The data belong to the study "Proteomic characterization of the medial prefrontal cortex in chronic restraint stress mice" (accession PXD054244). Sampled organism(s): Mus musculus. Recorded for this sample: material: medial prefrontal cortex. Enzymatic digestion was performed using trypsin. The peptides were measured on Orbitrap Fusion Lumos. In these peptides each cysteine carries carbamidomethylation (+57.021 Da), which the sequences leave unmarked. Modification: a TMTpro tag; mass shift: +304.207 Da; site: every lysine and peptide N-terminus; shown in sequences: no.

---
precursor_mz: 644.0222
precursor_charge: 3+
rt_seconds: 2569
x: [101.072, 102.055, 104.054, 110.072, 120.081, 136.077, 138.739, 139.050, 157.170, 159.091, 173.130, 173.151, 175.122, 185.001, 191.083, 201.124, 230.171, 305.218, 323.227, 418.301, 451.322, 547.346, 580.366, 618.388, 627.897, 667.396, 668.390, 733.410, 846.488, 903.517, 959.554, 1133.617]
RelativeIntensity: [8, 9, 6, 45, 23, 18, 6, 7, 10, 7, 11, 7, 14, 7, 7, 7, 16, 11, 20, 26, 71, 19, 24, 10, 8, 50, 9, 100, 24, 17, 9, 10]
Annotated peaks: [(102.055, "E immonium"), (173.130, "int SL-CO"), (201.124, "int SL"), (305.218, "intact tag"), (418.301, "b1"), (451.322, "y1"), (547.346, "b2"), (580.366, "y2"), (618.388, "b3"), (667.396, "y3"), (733.410, "b4"), (846.488, "b5"), (903.517, "b6")]
Leading candidate: LEADLGCSLSEK
Assignment confidence: 0.99
Calculated mass: 1929.0374 Da | Explained intensity: 61% | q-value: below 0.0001 | Order taken from the database: C7-L9